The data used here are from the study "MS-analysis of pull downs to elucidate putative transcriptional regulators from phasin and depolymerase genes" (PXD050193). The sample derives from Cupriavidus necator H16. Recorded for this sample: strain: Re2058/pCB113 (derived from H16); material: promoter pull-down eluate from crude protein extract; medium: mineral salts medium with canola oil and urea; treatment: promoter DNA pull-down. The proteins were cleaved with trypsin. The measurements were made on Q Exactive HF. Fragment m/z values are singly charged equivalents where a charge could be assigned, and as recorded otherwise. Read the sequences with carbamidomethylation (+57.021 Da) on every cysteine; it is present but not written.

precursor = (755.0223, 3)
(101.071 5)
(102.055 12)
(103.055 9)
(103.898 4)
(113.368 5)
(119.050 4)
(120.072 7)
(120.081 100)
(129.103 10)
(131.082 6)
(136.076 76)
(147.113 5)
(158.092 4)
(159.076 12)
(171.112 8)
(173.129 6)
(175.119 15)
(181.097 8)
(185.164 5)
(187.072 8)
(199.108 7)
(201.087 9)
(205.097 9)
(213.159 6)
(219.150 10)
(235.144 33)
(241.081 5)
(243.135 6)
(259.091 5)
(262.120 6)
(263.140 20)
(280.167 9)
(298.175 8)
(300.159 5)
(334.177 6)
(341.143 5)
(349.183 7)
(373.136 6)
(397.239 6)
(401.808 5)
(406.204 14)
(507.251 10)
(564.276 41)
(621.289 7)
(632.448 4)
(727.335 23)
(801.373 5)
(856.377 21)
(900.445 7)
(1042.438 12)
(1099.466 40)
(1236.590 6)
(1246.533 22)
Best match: YVAEGTPTVVFGGEEYGTGSSR (99%)
Modifications: none
Elemental formula: C99H147N25O36
Explained intensity: 84%
Protein: Aconitate hydratase (acnA, Q0K8F1)
Protein positions: 765-786
Taxon: Cupriavidus necator
Measured neutral mass: 2262.045 Da
Peak assignments: 102.055 = Imm-E | 120.081 = Imm-F | 131.082 = int. GT-CO | 136.076 = Imm-Y | 158.092 = y1-NH3 | 159.076 = int. GT | 171.112 = int. VA | 175.119 = y1 | 181.097 = int. TP-H2O | 187.072 = int. EG | 199.108 = int. TP | 201.087 = int. AE | 205.097 = int. FG | 235.144 = a2 | 241.081 = int. EE-H2O | 259.091 = int. EE | 262.120 = int. FGG | 263.140 = b2 | 280.167 = int. PTV-H2O | 298.175 = int. PTV | 334.177 = b3 | 349.183 = y3 | 373.136 = int. GGEE | 406.204 = y4 | 507.251 = y5 | 564.276 = y6 | 621.289 = b6 | 727.335 = y7 | 801.373 = b8-H2O | 856.377 = y8 | 900.445 = b9-H2O | 1042.438 = y10 | 1099.466 = y11 | 1246.533 = y12